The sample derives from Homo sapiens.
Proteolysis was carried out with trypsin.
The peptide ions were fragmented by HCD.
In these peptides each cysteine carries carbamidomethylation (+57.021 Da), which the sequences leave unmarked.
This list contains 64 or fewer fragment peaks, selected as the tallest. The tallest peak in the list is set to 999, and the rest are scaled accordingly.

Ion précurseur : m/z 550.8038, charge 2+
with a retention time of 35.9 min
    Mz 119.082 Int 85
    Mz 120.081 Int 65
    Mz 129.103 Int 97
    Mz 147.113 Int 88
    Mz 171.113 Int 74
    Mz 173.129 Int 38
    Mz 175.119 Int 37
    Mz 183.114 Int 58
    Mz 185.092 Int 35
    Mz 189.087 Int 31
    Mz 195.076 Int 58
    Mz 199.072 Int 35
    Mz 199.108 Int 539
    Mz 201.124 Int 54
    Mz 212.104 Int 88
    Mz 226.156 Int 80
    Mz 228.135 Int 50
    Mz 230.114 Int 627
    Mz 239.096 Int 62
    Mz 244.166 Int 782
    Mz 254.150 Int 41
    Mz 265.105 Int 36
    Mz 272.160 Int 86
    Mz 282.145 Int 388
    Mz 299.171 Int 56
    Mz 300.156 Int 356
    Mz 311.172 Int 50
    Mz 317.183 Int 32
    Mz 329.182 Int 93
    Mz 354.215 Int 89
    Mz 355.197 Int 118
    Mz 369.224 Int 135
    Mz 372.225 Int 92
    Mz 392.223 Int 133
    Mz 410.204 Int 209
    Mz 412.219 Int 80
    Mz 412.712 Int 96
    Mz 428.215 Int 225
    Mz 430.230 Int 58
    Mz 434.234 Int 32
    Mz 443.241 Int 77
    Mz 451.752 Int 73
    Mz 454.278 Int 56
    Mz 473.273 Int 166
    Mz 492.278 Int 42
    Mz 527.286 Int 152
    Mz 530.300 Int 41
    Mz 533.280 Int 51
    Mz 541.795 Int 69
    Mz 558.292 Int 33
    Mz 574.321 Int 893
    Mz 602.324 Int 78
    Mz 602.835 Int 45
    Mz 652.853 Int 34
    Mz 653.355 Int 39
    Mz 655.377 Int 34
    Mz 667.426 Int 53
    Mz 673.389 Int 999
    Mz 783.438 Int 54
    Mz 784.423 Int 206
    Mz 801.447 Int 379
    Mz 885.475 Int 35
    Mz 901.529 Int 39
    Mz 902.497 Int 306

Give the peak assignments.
{"y1": 147.11, "y2": 244.17, "y3": 372.23, "y4": 473.27, "y5": 574.32, "y6": 673.39, "y7": 801.45, "y8": 902.50, "y8(2+)": 451.75, "b2": 199.11, "b3": 300.16, "b4": 428.22, "b5": 527.29, "y1-H2O": 129.10, "y2-H2O": 226.16, "y3-H2O": 354.22, "y3-NH3": 355.20, "y6-H2O": 655.38, "y7-H2O": 783.44, "y7-NH3": 784.42, "y7-H2O(2+)": 392.22, "y8-NH3": 885.48, "y8-NH3(2+)": 443.24, "y9-H2O(2+)": 492.28, "b3-H2O": 282.15, "b4-H2O": 410.20, "a2": 171.11, "a3": 272.16, "prec-H2O(2+)": 541.80, "internal VT-CO": 173.13, "internal VT-H2O": 183.11, "internal VT": 201.12, "internal TQ-H2O": 212.10, "internal QV": 228.14, "internal TQ": 230.11, "internal VTQ-H2O": 311.17, "internal VTQ": 329.18, "internal TQVT": 430.23}

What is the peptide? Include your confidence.
(ac)-GVTQVTTQPK [99%]